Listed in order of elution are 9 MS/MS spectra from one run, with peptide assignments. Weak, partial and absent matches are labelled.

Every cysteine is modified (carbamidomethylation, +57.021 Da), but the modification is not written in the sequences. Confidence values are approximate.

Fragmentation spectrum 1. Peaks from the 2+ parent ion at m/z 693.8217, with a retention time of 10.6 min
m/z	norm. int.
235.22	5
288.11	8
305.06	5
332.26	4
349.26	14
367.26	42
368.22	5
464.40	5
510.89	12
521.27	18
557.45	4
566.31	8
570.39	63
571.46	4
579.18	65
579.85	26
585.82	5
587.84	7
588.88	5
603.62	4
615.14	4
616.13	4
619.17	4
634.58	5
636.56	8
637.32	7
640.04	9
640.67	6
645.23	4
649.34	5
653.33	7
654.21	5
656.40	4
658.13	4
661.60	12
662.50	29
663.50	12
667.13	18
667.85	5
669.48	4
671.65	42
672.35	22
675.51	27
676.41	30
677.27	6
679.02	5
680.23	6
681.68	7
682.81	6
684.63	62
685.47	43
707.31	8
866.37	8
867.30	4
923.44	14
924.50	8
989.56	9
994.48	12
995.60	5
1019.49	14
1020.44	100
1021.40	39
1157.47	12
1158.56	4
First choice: TQHPTDAN[Deamidated]ATSSR
Confidence in the match: 99%
Mods: deamidation on N8
Calculated monoisotopic mass: 1385.6171 Da
Mass error: +8.4 ppm
Intensity explained: 51%
Bonds covered: 5 of 12
Order taken from the database: T1-Q2, T5-D6, A7-N8, A9-R13
Assignments: 349.26 -> y3 or b3-H2O | 367.26 -> b3 | 368.22 -> b3 13C | 510.89 -> y10++ or b10-H2O++ | 521.27 -> y5 | 570.39 -> y11-H2O++ | 579.18 -> y11++ | 680.23 -> b6 | 684.63 -> prec-H2O++ | 707.31 -> y7 | 866.37 -> b8 | 867.30 -> b8 13C | 923.44 -> y9 | 924.50 -> y9 13C | 1020.44 -> y10 | 1021.40 -> y10 13C | 1157.47 -> y11 | 1158.56 -> y11 13C

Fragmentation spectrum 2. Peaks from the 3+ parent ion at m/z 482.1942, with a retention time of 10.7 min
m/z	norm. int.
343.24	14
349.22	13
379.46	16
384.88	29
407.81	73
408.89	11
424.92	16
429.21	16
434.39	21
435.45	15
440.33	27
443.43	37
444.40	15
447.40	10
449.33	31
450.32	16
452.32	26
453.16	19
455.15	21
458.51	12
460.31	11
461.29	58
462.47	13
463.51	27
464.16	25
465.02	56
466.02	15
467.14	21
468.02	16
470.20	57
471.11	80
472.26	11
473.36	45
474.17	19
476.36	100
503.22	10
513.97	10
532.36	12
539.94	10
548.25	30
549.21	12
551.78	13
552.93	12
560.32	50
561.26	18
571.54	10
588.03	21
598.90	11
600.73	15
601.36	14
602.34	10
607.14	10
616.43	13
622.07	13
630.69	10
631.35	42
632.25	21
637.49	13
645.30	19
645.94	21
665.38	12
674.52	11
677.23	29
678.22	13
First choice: M[Oxidation]D[Dehydrated]SSEEHAGCPAR
Confidence in the match: 70%
Other contenders: M[Oxidation]DSSEE[Dehydrated]HAGCPAR, 10%; M[Oxidation]DSS[Dehydrated]EEHAGCPAR, 5%; M[Oxidation]DS[Dehydrated]SEEHAGCPAR, 5%
The peaks do not settle the modification site.
Assignments (best match): 343.24 -> y3 | 384.88 -> y7++ | 407.81 -> b7++ | 443.43 -> b8++ | 449.33 -> y8++ | 476.36 -> prec-H2O+++ | 503.22 -> y4 | 513.97 -> y9++ | 548.25 -> b5 | 549.21 -> b5 13C | 551.78 -> b10++ | 560.32 -> y5 | 561.26 -> y5 13C | 631.35 -> y6 | 632.25 -> y6 13C | 677.23 -> b6 | 678.22 -> b6 13C

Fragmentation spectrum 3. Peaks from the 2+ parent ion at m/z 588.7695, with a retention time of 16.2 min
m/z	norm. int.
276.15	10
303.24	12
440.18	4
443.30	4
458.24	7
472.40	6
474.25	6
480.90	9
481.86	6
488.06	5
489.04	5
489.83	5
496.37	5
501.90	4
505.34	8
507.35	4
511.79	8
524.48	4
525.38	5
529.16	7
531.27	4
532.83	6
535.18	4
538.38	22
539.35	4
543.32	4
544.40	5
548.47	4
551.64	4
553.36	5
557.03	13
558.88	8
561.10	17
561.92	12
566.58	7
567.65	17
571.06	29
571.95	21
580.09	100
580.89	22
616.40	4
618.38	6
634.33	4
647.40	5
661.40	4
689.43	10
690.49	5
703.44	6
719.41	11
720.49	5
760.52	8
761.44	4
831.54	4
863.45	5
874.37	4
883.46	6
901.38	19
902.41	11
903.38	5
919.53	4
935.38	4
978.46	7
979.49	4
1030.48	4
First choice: TPDCSSGPVKE
Confidence in the match: 99%
Mods: only the fixed ones
Calculated monoisotopic mass: 1175.5129 Da
Mass error: +9.8 ppm
Intensity explained: 39%
Bonds covered: 7 of 10
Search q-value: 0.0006
Order taken from the database: S6-G7, P8-V9, K10-E11
Assignments: 276.15 -> y2 | 472.40 -> y4 | 474.25 -> b4 | 480.90 -> y9-H2O++ | 538.38 -> y10++ | 561.10 -> b5 | 580.09 -> prec-H2O++ | 616.40 -> y6 | 703.44 -> y7 | 863.45 -> y8 | 901.38 -> b9 | 902.41 -> b9 13C | 978.46 -> y9 | 979.49 -> y9 13C

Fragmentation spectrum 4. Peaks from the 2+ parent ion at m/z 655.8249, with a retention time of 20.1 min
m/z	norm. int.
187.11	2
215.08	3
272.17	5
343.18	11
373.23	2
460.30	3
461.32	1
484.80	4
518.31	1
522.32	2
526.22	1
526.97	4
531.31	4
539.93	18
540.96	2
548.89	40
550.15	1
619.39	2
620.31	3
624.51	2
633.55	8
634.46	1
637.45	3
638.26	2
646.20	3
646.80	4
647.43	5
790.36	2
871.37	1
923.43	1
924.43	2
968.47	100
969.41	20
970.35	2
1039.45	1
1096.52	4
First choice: TLQPGD[Dehydrated]GEASTPR
Confidence in the match: 55%
Other contenders: TLQPGDGE[Dehydrated]ASTPR, 30%; something unlisted, 15%
The peaks do not settle the modification site.
Assignments (best match): 187.11 -> a2 | 215.08 -> b2 | 272.17 -> y2 | 343.18 -> b3 | 373.23 -> y3 | 460.30 -> y4 | 461.32 -> y4 13C | 484.80 -> y10++ | 531.31 -> y5 | 539.93 -> y11-H2O++ | 548.89 -> y11++ | 646.80 -> prec-H2O++ | 968.47 -> y10 | 969.41 -> y10 13C | 1039.45 -> b11 | 1096.52 -> y11

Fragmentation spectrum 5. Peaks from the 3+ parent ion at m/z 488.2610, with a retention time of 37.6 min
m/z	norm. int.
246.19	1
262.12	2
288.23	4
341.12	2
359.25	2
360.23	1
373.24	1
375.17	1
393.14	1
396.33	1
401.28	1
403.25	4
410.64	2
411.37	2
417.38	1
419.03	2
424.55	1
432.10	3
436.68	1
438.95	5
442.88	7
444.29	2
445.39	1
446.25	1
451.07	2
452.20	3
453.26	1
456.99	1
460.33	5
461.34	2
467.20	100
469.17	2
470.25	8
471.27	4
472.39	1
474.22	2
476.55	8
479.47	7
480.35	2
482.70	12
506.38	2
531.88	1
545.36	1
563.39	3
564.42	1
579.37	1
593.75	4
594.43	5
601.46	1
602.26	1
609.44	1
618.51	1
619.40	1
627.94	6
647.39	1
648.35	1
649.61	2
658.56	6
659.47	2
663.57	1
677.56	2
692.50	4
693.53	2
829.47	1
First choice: M[Oxidation]ED[Dehydrated]GVLKEGFLVK
Confidence in the match: 80%
Other contenders: something unlisted, 20%
Assignments: 359.25 -> y3 | 467.20 -> y8++ | 470.25 -> b9-H2O++ | 479.47 -> b9++ | 482.70 -> prec-H2O+++ | 563.39 -> y5 | 564.42 -> y5 13C | 658.56 -> y12++ | 692.50 -> y6 | 693.53 -> y6 13C

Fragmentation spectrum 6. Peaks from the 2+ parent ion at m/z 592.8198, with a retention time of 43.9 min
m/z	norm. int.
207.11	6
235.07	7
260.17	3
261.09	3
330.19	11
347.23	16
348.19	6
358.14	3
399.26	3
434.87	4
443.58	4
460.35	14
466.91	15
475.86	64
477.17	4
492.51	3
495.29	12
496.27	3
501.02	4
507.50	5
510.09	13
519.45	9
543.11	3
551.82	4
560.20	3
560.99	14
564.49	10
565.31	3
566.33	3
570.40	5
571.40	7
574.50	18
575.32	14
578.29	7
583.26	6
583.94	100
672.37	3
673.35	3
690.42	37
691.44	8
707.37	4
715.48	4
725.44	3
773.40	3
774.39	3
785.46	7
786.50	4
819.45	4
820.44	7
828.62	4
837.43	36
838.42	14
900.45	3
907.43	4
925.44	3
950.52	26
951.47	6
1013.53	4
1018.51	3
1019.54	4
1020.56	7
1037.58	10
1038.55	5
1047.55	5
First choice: FSLM[Oxidation]TELSIK
Confidence in the match: 99%
Mods: oxidation on M4
Calculated monoisotopic mass: 1183.6159 Da
Mass error: +7.7 ppm
Intensity explained: 71%
Bonds covered: 8 of 9
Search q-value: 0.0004
Order taken from the database: T5-E6
Assignments: 207.11 -> a2 | 235.07 -> b2 | 260.17 -> y2 | 330.19 -> b3-H2O or y3-NH3 | 347.23 -> y3 | 348.19 -> b3 | 460.35 -> y4 | 466.91 -> y8-H2O++ | 475.86 -> y8++ | 477.17 -> b4-H2O | 495.29 -> b4 | 496.27 -> b4 13C | 519.45 -> y9++ | 571.40 -> y5-H2O | 578.29 -> b5-H2O | 583.94 -> prec-H2O++ | 672.37 -> y6-H2O | 690.42 -> y6 | 691.44 -> y6 13C | 707.37 -> b6-H2O | 725.44 -> b6 | 819.45 -> y7-H2O | 837.43 -> y7 | 838.42 -> b7 | 907.43 -> b8-H2O | 925.44 -> b8 | 950.52 -> y8 | 951.47 -> y8 13C | 1019.54 -> y9-H2O | 1037.58 -> y9 | 1038.55 -> b9

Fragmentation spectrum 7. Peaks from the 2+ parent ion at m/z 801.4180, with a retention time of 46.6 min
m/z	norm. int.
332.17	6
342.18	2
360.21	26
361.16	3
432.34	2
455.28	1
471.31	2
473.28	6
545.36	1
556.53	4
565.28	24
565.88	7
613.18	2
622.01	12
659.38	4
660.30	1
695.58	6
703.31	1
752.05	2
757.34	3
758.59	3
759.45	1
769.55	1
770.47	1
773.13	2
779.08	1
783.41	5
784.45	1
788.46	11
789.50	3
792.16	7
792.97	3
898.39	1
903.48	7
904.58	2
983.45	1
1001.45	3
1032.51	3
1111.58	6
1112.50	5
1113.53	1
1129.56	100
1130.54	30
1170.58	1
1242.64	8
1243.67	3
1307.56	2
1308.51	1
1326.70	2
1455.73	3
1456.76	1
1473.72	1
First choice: [Acetyl]-GLFLPEDENLREK
Confidence in the match: 85%
Other contenders: something unlisted, 15%
Mods: acetylation on the N-terminus
Calculated monoisotopic mass: 1600.8097 Da
Mass error: +7.3 ppm
Intensity explained: 82%
Bonds covered: 12 of 12
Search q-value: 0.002
Order taken from the database: none
Assignments: 332.17 -> a3 | 342.18 -> b3-H2O | 360.21 -> b3 | 361.16 -> b3 13C | 455.28 -> b4-H2O | 473.28 -> b4 | 545.36 -> y4 | 565.28 -> y9++ | 622.01 -> y10++ | 659.38 -> y5 | 660.30 -> y5 13C | 695.58 -> y11++ | 752.05 -> y12++ | 770.47 -> y6-H2O | 788.46 -> y6 | 789.50 -> y6 13C | 903.48 -> y7 | 904.58 -> y7 13C | 1032.51 -> y8 | 1111.58 -> y9-H2O | 1129.56 -> y9 | 1130.54 -> y9 13C | 1170.58 -> b10 | 1242.64 -> y10 | 1243.67 -> y10 13C | 1326.70 -> b11 | 1455.73 -> b12 | 1456.76 -> b12 13C

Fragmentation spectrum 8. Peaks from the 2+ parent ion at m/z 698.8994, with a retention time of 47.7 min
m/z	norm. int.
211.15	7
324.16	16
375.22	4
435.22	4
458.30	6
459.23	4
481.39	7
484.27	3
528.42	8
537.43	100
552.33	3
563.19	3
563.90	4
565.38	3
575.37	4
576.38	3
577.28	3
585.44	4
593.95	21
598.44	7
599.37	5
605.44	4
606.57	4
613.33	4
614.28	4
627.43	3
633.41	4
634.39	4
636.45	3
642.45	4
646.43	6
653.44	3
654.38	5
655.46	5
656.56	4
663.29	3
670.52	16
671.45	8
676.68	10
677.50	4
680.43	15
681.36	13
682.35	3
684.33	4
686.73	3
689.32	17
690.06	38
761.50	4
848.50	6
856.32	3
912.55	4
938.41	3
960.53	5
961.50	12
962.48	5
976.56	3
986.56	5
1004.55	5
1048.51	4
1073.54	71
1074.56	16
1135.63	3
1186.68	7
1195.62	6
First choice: [Delta:H(2)C(2)]-LALPQSDASLLSR
Confidence in the match: 75%
Other contenders: something unlisted, 25%
Assignments: 211.15 -> b2 | 324.16 -> b3 | 375.22 -> y3 | 528.42 -> y10-H2O++ | 537.43 -> y10++ | 575.37 -> y5 | 593.95 -> y11++ | 636.45 -> b6 | 646.43 -> y6 | 690.06 -> prec-H2O++ | 761.50 -> y7 | 848.50 -> y8 | 976.56 -> y9 | 1004.55 -> b10-H2O | 1073.54 -> y10 | 1074.56 -> y10 13C | 1135.63 -> b11 | 1186.68 -> y11

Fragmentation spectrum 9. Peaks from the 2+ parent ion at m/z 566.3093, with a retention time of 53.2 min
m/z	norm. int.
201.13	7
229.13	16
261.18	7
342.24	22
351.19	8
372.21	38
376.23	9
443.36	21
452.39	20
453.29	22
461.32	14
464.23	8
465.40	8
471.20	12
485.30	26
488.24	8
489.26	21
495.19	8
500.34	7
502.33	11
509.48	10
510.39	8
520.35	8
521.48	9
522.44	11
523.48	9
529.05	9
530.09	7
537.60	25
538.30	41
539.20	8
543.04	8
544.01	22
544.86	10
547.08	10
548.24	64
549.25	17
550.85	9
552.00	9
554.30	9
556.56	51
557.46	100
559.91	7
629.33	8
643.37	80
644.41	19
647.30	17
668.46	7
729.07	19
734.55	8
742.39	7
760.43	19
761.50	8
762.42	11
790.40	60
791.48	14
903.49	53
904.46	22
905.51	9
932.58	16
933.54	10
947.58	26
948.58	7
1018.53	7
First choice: LDLFSALGD[Dehydrated]AK
Confidence in the match: 80%
Other contenders: something unlisted, 20%
Assignments: 229.13 -> b2 | 342.24 -> b3 | 372.21 -> y4 | 452.39 -> y9++ | 461.32 -> a4 | 471.20 -> b4-H2O | 485.30 -> y5 | 489.26 -> b4 | 557.46 -> prec-H2O++ | 629.33 -> b6-H2O | 643.37 -> y7 | 644.41 -> y7 13C | 647.30 -> b6 | 742.39 -> b7-H2O | 760.43 -> b7 | 761.50 -> b7 13C | 790.40 -> y8 | 791.48 -> y8 13C | 903.49 -> y9 | 904.46 -> y9 13C | 1018.53 -> y10

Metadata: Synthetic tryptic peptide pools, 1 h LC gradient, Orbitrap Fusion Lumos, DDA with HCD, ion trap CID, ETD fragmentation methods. Recorded for this sample: run type: standard; material: synthetic tryptic peptide pool. Fragmentation was done with CID. The fragment scans are low resolution (about ±0.5 m/z). The peptides are synthetic standards.